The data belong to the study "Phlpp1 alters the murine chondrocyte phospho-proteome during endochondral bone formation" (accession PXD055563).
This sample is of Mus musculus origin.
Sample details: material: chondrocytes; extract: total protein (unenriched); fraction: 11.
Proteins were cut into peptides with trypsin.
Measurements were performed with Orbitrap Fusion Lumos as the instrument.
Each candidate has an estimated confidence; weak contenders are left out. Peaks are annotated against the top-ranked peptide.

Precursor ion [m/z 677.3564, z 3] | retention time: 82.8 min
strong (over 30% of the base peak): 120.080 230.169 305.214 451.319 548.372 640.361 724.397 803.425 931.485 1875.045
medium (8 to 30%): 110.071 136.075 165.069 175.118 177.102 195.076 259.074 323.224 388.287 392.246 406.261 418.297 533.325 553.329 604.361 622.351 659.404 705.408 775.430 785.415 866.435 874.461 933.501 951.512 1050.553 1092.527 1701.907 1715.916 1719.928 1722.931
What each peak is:
120.08,imm(F)
136.08,imm(Y)
305.21,tag ion
406.26,b1
451.32,y1
548.37,y2
553.33,b2
622.35,b3-H2O
640.36,b3
659.40,y3-NH3
775.43,a4
785.42,b4-H2O
803.43,b4
874.46,b5
931.49,b6
Best hit: [TMTpro]-TFSYAGFEM[Oxidation]QPK[TMTpro], 0.99
PTMs: a TMTpro tag on the N-terminus, oxidation on M9 and a TMTpro tag on K12 | Calculated monoisotopic mass: 2029.0476 Da | Precursor mass error: -0.1 ppm | Explained intensity: 58% | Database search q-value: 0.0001